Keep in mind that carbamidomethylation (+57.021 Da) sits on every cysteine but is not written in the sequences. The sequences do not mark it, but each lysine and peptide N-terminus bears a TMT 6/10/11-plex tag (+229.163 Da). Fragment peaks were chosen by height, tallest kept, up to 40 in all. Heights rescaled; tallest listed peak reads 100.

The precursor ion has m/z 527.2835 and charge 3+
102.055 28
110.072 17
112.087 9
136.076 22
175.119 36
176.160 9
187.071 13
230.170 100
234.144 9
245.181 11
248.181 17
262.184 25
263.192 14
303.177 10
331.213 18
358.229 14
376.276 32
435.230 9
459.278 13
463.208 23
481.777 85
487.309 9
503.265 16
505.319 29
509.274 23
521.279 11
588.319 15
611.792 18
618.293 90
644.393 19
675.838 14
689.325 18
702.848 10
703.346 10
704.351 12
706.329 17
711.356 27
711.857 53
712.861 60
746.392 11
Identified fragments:
  376.28 y1 +K
  505.32 y2 +E
  331.21 y3++ +R
  481.78 y6++ +ATE
  503.27 b3 +GSE
  618.29 b4 +D
  689.33 b5 +A
  487.31 y2-H2O
  644.39 y3-NH3
  521.28 parent-H2O+++
  102.06 immonium E
  112.09 immonium R-NH3
  230.17 intact tag
Putative peptide: GSEDATEREK [0.90]
Modifications: only the fixed ones | Elemental formula: C59[13C]8H112N16[15N]2O25 | Mass error: +2.0 ppm | Backbone bonds with an ion: 6 of 9 | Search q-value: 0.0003 | Source protein: Biorientation of chromosomes in cell division protein 1-like 1 (Bod1l, E9Q6J5) | Residues: 250-259 | Order not shown by the fragments: G1-E3, T6-E7

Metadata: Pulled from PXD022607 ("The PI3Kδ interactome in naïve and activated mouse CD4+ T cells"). Sample origin: Mus musculus. The sample: material: CD4+ T cell blasts; extract: streptavidin affinity purification; mixed: p110δ-AviTag vs control pull-down, unstimulated vs TCR-stimulated. The digest was prepared with trypsin. MS2 spectra: HCD, acquired on Q Exactive Plus.